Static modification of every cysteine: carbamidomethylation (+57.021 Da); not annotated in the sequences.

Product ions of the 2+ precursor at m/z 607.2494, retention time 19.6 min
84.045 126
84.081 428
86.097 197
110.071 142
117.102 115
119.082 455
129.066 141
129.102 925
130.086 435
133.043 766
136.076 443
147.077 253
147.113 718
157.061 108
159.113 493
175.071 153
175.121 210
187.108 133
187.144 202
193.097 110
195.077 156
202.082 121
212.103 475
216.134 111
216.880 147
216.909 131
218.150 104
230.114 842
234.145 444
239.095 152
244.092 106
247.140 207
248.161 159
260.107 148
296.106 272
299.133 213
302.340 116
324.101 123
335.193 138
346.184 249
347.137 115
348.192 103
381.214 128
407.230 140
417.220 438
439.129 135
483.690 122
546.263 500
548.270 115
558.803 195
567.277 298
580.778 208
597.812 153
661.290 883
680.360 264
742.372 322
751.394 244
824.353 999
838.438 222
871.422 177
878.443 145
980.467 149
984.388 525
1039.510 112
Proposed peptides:
* (carb)-SVCYDEAGNR	85%
Formula: C47H72N16O20S; Calculated monoisotopic mass: 1212.4830 Da; Mass error: +1.1 ppm; Share of listed intensity explained: 38%; Bonds covered: 7 of 9; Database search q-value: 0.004; Residues whose order the peaks leave open: S1-V2, G8-N9
Peak annotations: 175.121 [y1+], 346.184 [y3+], 417.220 [y4+], 546.263 [y5+], 661.290 [y6+], 824.353 [y7+], 984.388 [y8+], 230.114 [b2+], 483.690 [y8-H2O++], 212.103 [b2-H2O+], 439.129 [CYD internal], 84.045 [imm(E-H2O)], 133.043 [imm(C(cam))], 136.076 [imm(Y)]

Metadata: The sample analysed here came from Giardia duodenalis assemblage B. The study tests how stable transfection with a plasmid expressing a foreign gene (E. coli glucuronidase A, GusA, with a puromycin resistance marker) changes the whole proteome of Giardia lamblia WBC6 trophozoites. Untransfected and GusA-transfected trophozoites were compared by label-free shotgun proteomics with three biological replicates each and three repeat injections. Digestion enzyme: trypsin. Instrument and fragmentation method: Q Exactive HF, HCD.